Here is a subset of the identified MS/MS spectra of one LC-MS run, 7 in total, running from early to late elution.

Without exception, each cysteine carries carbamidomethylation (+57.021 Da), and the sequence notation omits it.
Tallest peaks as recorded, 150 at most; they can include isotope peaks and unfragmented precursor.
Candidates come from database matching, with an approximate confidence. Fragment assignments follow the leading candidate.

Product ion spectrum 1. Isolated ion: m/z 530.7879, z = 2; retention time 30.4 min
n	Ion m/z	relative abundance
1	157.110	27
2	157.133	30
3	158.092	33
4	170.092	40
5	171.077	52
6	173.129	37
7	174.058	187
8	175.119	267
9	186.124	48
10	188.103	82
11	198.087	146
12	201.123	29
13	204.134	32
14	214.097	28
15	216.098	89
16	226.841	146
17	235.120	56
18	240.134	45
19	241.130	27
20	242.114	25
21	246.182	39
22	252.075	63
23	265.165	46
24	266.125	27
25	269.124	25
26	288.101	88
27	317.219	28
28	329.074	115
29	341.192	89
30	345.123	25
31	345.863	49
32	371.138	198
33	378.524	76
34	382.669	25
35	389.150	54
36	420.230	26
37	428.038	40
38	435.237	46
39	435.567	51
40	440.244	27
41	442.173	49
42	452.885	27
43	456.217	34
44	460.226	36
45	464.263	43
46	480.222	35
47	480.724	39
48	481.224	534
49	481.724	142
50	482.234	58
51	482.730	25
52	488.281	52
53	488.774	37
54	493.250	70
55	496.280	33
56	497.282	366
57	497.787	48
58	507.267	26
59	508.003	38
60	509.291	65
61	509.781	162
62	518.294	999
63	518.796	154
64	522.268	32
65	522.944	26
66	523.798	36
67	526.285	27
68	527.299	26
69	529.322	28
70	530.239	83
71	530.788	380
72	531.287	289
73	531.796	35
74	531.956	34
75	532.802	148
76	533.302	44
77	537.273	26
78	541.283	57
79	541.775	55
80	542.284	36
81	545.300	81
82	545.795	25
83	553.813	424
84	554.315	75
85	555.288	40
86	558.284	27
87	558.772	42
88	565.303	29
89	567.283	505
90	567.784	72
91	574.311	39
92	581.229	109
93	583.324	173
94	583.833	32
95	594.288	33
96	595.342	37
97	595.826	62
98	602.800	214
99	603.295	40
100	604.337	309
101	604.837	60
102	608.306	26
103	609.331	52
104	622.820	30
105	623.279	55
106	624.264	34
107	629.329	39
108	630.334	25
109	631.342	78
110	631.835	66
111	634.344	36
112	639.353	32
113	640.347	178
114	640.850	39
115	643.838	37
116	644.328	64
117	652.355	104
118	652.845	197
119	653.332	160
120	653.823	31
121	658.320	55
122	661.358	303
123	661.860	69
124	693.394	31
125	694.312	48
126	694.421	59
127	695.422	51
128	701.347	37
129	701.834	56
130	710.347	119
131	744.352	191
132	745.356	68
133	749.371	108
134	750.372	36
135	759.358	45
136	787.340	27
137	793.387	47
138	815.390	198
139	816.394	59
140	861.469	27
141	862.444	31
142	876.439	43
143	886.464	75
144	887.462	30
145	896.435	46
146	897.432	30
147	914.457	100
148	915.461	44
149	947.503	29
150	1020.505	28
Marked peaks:
246.18 y2 +VK
317.22 y3 +A
629.33 b5
744.35 b6 +D
815.39 b7 +A
914.46 b8 +V
269.12 b2-NH3
886.46 a8
522.27 p-NH3 2+
530.79 p 2+
531.29 p 2+ isotope
630.33 b5 isotope
745.36 b6 isotope
816.39 b7 isotope
887.46 a8 isotope
915.46 b8 isotope
Ranked matches:
* RETLEDAVK 90%
Chemical formula: C44H77N13O17; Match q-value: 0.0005

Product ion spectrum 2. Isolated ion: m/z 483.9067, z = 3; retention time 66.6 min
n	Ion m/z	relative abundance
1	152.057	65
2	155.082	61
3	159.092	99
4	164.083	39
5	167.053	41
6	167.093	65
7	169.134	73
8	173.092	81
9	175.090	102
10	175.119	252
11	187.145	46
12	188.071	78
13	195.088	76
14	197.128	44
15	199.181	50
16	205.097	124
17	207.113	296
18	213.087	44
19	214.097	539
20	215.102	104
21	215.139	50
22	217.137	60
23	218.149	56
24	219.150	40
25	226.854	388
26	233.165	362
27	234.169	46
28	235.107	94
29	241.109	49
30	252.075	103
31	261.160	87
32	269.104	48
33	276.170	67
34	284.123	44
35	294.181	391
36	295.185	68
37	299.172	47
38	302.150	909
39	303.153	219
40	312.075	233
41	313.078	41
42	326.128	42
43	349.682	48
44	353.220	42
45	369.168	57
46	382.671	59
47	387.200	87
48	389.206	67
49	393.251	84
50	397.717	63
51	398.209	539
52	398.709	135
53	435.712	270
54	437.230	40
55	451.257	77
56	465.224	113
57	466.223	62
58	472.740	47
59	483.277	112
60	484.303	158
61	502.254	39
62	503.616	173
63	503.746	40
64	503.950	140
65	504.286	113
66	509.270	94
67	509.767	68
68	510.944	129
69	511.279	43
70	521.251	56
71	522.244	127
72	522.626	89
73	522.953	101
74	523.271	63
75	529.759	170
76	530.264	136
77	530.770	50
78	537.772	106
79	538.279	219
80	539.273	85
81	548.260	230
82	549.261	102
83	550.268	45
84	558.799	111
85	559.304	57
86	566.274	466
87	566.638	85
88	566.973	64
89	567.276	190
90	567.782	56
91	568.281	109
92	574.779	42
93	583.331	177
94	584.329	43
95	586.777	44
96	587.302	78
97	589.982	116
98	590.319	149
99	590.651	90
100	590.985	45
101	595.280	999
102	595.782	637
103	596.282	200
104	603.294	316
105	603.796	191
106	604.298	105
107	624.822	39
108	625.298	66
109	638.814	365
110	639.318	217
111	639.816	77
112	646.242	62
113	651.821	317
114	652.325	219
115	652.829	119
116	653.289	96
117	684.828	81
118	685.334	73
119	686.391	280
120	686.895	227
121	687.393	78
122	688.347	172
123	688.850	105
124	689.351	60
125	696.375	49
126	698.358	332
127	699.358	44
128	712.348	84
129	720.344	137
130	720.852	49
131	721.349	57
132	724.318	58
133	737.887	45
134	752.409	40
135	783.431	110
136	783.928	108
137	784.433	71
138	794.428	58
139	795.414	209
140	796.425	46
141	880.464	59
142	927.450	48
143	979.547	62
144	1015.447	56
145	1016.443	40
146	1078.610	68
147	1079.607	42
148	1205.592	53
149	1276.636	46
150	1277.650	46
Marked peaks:
175.12 y1 +R
387.20 y3 +PD
472.74 y7 2+
529.76 y8 2+ +N
595.28 y9 2+ +M
651.82 y10 2+ +L
261.16 b2 +FL
712.35 y5-NH3
927.45 y7-NH3
521.25 y8-NH3 2+
233.17 a2
159.09 imm. W
234.17 a2 isotope
530.26 y8 2+ isotope
530.77 y8 2+ 2nd isotope
595.78 y9 2+ isotope
596.28 y9 2+ 2nd isotope
652.33 y10 2+ isotope
652.83 y10 2+ 2nd isotope
Ranked matches:
* FLMNSQWRPDR 99%
Chemical formula: C64H96N20O17S; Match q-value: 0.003

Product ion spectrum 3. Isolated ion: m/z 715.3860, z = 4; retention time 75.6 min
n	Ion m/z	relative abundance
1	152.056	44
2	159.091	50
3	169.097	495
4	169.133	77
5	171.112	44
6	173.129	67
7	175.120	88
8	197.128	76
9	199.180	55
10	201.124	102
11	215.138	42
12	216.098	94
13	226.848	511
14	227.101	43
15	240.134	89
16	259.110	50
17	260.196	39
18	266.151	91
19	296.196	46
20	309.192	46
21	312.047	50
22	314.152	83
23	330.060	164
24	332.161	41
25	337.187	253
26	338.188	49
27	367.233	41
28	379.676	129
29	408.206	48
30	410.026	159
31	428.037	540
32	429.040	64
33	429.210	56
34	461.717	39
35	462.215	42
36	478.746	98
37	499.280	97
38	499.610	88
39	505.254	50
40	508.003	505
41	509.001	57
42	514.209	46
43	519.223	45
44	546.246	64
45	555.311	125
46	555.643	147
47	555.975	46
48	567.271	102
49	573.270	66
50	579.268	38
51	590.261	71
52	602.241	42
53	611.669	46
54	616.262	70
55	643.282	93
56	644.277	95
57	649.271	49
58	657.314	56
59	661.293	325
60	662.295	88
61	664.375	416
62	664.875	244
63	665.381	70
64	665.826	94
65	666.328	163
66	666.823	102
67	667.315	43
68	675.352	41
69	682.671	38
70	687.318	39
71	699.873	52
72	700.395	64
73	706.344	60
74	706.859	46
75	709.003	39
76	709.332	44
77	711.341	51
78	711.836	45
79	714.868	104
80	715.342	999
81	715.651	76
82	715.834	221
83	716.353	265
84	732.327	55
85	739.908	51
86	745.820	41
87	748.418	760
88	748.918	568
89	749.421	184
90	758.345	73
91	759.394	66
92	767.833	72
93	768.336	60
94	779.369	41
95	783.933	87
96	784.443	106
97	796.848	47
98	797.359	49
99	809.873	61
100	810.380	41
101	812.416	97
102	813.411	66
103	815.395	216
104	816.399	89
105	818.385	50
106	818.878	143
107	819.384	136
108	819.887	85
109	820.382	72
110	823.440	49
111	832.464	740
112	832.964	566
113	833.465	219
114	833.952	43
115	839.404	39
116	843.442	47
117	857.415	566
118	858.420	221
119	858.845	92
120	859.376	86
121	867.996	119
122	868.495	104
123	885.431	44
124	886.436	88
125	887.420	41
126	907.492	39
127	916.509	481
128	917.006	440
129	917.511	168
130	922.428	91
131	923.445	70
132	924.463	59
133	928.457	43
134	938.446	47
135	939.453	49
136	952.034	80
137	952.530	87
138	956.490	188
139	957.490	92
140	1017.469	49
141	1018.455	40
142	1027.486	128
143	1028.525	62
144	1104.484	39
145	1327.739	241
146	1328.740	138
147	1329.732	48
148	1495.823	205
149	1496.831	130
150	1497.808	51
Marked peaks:
260.20 y2 +LK
1327.74 y11
664.38 y11 2+
1495.82 y13 +PA
748.42 y13 2+
499.28 y13 3+
783.93 y14 2+ +A
832.46 y15 2+ +P
555.31 y15 3+
868.00 y16 2+ +A
916.51 y17 2+ +P
952.03 y18 2+ +A
519.22 b5
590.26 b6 +A
661.29 b7 +A
758.35 b8 +P
857.42 b9 +V
956.49 b10 +V
739.91 y13-NH3 2+
907.49 y17-H2O 2+
643.28 b7-H2O
644.28 b7-NH3
839.40 b9-H2O
939.45 b10-NH3
240.13 int AAP
266.15 int PAP
296.20 int PVV
337.19 int APAP
367.23 int APVV
338.19 int APAP isotope
499.61 y13 3+ isotope
555.64 y15 3+ isotope
555.98 y15 3+ 2nd isotope
662.30 b7 isotope
664.88 y11 2+ isotope
665.38 y11 2+ 2nd isotope
748.92 y13 2+ isotope
749.42 y13 2+ 2nd isotope
832.96 y15 2+ isotope
833.47 y15 2+ 2nd isotope
858.42 b9 isotope
868.50 y16 2+ isotope
917.01 y17 2+ isotope
917.51 y17 2+ 2nd isotope
952.53 y18 2+ isotope
957.49 b10 isotope
1328.74 y11 isotope
1496.83 y13 isotope
Ranked matches:
* FGQGEAAPVVAPAPAPAPEVQTKHFTLK 90%
Chemical formula: C132H204N34O37; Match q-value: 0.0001

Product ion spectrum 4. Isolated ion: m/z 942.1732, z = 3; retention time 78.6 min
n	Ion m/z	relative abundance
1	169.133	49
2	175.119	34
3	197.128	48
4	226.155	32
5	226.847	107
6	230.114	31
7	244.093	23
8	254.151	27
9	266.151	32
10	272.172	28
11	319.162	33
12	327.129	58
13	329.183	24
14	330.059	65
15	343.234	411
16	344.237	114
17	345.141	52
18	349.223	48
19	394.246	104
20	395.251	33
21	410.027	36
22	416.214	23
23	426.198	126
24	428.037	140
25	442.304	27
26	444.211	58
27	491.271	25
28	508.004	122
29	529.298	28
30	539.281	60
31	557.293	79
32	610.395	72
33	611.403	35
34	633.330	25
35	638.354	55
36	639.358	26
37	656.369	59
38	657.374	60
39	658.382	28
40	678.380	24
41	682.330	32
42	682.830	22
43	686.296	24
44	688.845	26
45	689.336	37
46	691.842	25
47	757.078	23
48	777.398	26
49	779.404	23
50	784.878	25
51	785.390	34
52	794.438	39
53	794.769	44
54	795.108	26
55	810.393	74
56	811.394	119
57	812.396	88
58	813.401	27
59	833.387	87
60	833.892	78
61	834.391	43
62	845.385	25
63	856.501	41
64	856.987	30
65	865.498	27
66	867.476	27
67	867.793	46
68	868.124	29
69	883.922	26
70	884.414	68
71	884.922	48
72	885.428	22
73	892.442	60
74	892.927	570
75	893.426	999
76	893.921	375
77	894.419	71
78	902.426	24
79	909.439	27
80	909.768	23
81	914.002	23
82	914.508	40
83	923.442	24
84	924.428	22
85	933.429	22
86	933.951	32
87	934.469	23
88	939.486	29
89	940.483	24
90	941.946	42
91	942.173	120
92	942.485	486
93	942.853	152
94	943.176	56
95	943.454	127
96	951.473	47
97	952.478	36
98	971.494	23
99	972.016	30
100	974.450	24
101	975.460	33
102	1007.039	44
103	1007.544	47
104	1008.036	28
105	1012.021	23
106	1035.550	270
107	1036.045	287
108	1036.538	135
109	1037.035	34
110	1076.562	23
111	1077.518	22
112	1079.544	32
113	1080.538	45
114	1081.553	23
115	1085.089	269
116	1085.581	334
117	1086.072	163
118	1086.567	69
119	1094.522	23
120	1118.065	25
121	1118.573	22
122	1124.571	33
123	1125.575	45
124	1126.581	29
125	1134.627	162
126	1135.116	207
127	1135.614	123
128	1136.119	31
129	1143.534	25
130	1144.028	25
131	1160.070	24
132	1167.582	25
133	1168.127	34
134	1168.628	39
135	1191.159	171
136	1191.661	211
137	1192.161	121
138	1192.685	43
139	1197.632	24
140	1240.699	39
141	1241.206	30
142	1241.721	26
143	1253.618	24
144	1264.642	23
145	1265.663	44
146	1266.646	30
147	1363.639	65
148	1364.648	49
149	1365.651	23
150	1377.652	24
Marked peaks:
319.16 y3 +GDK
678.38 y13 2+
856.50 y16 2+ +KVE
914.00 y17 2+ +D
1007.04 y19 2+ +AD
1035.55 y20 2+ +G
1085.09 y21 2+ +V
1134.63 y22 2+ +V
1191.16 y23 2+ +L
1240.70 y24 2+ +V
244.09 b3 +GDA
345.14 b4 +T
444.21 b5 +V
557.29 b6 +L
656.37 b7 +V
1076.56 y21-NH3 2+
327.13 b4-H2O
426.20 b5-H2O
539.28 b6-H2O
638.35 b7-H2O
794.44 b9-H2O
865.50 b10-H2O
777.40 b16-NH3 2+
416.21 a5
529.30 a6
942.17 p 3+
639.36 b7-H2O isotope
914.51 y17 2+ isotope
1007.54 y19 2+ isotope
1036.05 y20 2+ isotope
1036.54 y20 2+ 2nd isotope
1037.04 y20 2+ 3rd isotope
1191.66 y23 2+ isotope
1192.16 y23 2+ 2nd isotope
1241.21 y24 2+ isotope
Ranked matches:
* GDATVLVVGADDKVETRPIVASQAIGDK 90%
Chemical formula: C121H206N34O43; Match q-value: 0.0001

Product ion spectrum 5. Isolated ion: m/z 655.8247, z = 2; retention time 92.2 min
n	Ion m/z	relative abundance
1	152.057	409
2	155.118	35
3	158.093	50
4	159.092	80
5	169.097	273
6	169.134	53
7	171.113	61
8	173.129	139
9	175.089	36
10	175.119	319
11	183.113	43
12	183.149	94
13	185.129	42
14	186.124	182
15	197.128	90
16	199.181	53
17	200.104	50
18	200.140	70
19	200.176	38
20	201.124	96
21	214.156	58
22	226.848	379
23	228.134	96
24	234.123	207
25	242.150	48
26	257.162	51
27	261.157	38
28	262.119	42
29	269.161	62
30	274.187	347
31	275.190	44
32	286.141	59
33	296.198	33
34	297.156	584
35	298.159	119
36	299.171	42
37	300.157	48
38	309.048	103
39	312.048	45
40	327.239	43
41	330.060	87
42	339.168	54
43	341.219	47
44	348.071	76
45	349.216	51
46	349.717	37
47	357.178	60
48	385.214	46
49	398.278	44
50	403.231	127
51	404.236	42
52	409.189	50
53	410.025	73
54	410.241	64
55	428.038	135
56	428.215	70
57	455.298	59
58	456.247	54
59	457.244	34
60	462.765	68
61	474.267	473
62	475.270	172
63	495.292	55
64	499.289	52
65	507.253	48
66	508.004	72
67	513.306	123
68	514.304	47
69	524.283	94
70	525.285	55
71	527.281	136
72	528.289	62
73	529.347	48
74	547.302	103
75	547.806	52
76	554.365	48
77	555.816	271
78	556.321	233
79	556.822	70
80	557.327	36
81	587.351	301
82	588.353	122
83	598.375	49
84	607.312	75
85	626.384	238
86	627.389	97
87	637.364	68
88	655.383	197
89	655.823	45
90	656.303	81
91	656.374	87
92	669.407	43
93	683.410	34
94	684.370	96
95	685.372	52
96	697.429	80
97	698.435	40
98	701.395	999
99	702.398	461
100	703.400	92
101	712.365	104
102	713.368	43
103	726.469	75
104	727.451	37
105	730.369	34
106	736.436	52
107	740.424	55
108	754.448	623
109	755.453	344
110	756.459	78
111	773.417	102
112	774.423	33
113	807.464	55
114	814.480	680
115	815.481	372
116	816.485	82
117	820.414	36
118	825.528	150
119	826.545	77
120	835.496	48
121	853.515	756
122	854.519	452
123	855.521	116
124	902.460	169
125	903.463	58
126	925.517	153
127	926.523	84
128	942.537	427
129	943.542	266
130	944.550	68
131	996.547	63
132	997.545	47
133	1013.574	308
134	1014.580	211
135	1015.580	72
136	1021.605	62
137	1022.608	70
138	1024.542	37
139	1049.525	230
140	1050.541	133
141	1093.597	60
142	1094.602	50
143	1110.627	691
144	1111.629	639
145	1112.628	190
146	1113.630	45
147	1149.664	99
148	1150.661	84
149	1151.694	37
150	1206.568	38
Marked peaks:
175.12 y1 +R
529.35 y4 +LQI
773.42 y6 +ED
902.46 y7 +E
1049.53 y8 +F
262.12 b2 +NF
409.19 b3 +F
158.09 y1-NH3
234.12 a2
655.82 p 2+
774.42 y6 isotope
903.46 y7 isotope
Ranked matches:
* NFFEEDLQIR 90%
Chemical formula: C59H87N15O19; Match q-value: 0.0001
Likely also present: KVVADIAGVPAQINIAEVR (3+), giving y2 274.19, b3 327.24, b4 398.28, y3 403.23, y4 474.27, b5 513.31, y5 587.35, b6 626.38, b7 697.43, y6 701.40, b8 754.45, y7 814.48, b9 853.52, y8 942.54, y9 1013.57, b11 1021.61, y10 1110.63, b12 1149.66

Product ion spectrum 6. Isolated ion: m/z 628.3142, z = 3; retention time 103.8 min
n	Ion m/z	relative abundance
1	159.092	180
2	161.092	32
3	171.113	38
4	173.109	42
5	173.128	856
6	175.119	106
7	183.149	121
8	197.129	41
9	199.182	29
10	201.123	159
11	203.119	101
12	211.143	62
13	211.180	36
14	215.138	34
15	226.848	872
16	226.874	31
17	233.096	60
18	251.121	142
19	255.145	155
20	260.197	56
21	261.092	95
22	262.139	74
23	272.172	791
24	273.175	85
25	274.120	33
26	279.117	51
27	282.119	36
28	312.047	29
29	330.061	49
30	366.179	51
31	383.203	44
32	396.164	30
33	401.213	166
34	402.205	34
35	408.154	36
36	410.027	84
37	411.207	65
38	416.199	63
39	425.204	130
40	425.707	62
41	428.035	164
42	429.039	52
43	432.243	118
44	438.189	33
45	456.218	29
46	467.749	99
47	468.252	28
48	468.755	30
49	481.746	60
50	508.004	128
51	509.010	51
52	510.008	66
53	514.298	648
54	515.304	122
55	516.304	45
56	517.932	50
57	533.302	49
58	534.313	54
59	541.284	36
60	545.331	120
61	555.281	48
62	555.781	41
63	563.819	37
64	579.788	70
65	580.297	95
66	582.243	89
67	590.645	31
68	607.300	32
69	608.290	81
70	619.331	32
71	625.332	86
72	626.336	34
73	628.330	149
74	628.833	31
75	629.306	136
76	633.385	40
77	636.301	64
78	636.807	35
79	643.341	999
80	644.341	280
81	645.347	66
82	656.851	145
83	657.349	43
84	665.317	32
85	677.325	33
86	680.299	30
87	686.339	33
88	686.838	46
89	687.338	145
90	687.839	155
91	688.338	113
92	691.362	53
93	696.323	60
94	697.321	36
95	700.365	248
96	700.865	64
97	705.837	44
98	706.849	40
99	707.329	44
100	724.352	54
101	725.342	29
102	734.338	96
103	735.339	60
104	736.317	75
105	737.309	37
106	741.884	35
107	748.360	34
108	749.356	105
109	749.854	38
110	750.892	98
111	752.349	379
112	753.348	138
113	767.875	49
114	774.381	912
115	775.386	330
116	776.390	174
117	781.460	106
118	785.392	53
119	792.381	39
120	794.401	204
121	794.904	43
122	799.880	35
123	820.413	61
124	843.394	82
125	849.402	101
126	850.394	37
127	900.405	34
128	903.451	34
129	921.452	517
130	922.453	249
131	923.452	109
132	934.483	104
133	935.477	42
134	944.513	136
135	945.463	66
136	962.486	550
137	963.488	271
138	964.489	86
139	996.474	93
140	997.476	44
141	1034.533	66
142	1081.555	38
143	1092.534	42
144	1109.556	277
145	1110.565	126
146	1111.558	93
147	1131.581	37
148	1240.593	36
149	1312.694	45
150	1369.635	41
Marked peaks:
175.12 y1 +R
272.17 y2 +P
401.21 y3 +E
514.30 y4 +I
643.34 y5 +E
774.38 y6 +M
921.45 y7 +F
1034.53 y8 +L
1131.58 y9 +P
706.85 y12 2+ +HGS
171.11 b2 +GI
608.29 b5 +WNH
665.32 b6 +G
752.35 b7 +S
849.40 b8 +P
425.20 b8 2+
962.49 b9 +L
481.75 b9 2+
1109.56 b10 +F
555.28 b10 2+
1240.59 b11 +M
1369.64 b12 +E
255.15 y2-NH3
383.20 y3-H2O
625.33 y5-H2O
734.34 b7-H2O
416.20 b8-H2O 2+
945.46 b9-NH3
1092.53 b10-NH3
580.30 a5
724.35 a7
934.48 a9
1081.56 a10
183.15 int PL-CO
211.14 int PL
233.10 int ME-CO
251.12 int FM-CO
261.09 int ME
279.12 int FM
282.12 int HGS
396.16 int NHGS
438.19 int WNH
159.09 imm. W
273.18 y2 isotope
425.71 b8 2+ isotope
515.30 y4 isotope
516.30 y4 2nd isotope
555.78 b10 2+ isotope
626.34 y5-H2O isotope
644.34 y5 isotope
645.35 y5 2nd isotope
735.34 b7-H2O isotope
753.35 b7 isotope
775.39 y6 isotope
776.39 y6 2nd isotope
922.45 y7 isotope
923.45 y7 2nd isotope
963.49 b9 isotope
964.49 b9 2nd isotope
1110.57 b10 isotope
1111.56 b10 2nd isotope
Ranked matches:
* GIWNHGSPLFMEIEPR 99%
Chemical formula: C86H127N23O23S; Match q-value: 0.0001

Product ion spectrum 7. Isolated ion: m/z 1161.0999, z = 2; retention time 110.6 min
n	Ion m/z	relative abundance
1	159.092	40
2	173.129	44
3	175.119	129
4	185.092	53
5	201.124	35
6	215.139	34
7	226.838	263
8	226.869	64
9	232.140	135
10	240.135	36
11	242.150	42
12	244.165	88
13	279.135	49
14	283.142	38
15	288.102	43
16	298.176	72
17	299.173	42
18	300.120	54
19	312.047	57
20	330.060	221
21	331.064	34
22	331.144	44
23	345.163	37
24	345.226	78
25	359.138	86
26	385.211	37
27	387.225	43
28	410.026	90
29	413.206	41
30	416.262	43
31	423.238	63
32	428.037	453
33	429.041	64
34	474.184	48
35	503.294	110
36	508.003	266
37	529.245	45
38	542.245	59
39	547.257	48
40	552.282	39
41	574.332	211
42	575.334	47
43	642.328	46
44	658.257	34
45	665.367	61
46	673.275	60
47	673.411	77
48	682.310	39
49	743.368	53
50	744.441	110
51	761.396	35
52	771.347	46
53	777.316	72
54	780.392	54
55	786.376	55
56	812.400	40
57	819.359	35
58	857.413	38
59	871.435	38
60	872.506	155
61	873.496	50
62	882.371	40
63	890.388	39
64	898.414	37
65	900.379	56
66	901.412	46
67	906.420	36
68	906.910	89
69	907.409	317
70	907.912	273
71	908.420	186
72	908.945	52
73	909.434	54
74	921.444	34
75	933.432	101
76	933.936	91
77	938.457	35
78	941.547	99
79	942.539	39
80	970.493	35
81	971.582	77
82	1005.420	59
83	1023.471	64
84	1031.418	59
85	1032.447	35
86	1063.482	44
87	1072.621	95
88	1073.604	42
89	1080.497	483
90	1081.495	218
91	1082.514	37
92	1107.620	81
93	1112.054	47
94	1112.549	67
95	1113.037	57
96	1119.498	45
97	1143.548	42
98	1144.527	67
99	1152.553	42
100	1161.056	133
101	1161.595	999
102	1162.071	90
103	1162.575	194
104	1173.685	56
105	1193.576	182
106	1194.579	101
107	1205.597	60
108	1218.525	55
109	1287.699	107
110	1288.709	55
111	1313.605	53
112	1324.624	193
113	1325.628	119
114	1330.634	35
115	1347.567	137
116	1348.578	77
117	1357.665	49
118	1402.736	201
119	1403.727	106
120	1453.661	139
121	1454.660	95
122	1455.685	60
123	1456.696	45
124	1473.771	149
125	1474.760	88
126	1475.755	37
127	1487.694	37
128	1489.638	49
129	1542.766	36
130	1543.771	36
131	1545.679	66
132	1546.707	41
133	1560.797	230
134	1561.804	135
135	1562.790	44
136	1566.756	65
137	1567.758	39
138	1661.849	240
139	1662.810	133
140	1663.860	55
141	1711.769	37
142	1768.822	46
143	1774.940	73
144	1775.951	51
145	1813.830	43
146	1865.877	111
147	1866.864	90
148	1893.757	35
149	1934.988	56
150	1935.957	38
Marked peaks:
175.12 y1 +R
232.14 y2 +G
345.23 y3 +I
416.26 y4 +A
503.29 y5 +S
574.33 y6 +A
673.41 y7 +V
744.44 y8 +A
872.51 y9 +Q
1072.62 y11 +TV
1287.70 y13 +NT
1402.74 y14 +D
1473.77 y15 +A
1560.80 y16 +S
1661.85 y17 +T
1774.94 y18 +L
1934.99 y19 +C
387.23 b4
547.26 b5 +C
761.40 b7 +LT
185.09 b2-H2O
298.18 b3-H2O
529.25 b5-H2O
642.33 b6-H2O
743.37 b7-H2O
242.15 int AVA
299.17 int VQA
345.16 int LAC
575.33 y6 isotope
1288.71 y13 isotope
1561.80 y16 isotope
1775.95 y18 isotope
Ranked matches:
* TTLACLTSADNTTVQAVASAIGR 99%
Chemical formula: C95H165N29O36S; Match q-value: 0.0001

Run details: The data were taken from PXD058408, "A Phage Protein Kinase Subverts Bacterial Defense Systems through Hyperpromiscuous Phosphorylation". The sample under study is from Escherichia coli. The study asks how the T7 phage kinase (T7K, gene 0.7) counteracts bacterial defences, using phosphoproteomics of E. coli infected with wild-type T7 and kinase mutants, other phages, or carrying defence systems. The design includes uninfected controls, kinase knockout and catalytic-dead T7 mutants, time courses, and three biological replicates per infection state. Cells were lysed in guanidinium buffer, proteins precipitated on filter plates and digested with trypsin, and phosphopeptides enriched with Fe-NTA beads. Sample conditions: material: cells. Proteins were cut into peptides with trypsin. Ions fragmented via HCD.